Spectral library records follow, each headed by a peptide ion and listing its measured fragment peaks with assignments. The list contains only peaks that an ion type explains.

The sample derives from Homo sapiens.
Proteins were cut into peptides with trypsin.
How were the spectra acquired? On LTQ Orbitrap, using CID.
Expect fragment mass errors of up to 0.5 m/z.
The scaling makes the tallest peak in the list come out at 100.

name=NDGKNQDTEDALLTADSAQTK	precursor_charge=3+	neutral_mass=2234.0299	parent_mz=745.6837
m/z;relative abundance;ion
248.21;24;y2
376.24;34;y3
447.25;40;y4
534.42;29;y5
594.72;12;b11++
631.27;19;y6-H2O
642.52;19;b12-H2O++
649.35;100;y6
650.50;36;y6 isotope
708.06;61;b13++ or y20+++
720.47;79;y7
721.39;37;y7 isotope
758.71;26;b14++
793.99;25;b15++
803.40;30;y8-H2O
804.59;15;y8-H2O isotope
821.52;84;y8
822.40;49;y8 isotope
851.58;25;b16++
886.11;12;b17-H2O++
895.13;25;b17++
930.65;23;b18++
934.50;32;y9
935.63;20;y9 isotope
994.50;28;b19++ or y19-H2O++
1045.26;19;b20++
Reliability: almost certain, 99%